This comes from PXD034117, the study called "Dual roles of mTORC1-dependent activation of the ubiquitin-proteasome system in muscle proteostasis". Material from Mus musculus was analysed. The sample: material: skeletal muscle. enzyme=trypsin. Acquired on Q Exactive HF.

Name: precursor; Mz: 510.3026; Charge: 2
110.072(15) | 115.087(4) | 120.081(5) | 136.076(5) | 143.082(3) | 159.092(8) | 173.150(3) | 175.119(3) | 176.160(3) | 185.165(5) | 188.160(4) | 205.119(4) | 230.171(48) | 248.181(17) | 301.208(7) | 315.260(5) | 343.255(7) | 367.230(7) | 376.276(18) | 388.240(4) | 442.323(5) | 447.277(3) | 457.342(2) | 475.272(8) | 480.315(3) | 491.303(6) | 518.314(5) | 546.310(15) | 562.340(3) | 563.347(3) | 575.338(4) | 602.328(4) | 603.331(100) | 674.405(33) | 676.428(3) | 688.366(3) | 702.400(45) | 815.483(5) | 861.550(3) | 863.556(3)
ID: [TMT6plex]-ASSAGVLVS
ID confidence: 0.99
Modified residues: a TMT 6/10/11-plex tag on the N-terminus; Molecular formula: C41[13C]4H79N10[15N]O15; Mass error: +4.4 ppm; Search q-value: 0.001; Protein match: Prefoldin subunit 2 (Pfdn2, O70591); Organism: Mus musculus; Order taken from the database: V8-S9
Peak labels:
603.33 → b(5)
230.17 → intact tag
702.40 → b(6)
674.41 → a(6)
546.31 → b(4)
475.27 → b(3)
301.21 → b(1)
815.48 → b(7)
518.31 → a(4)
388.24 → b(2)
205.12 → y(2)
575.34 → a(5)
447.28 → a(3)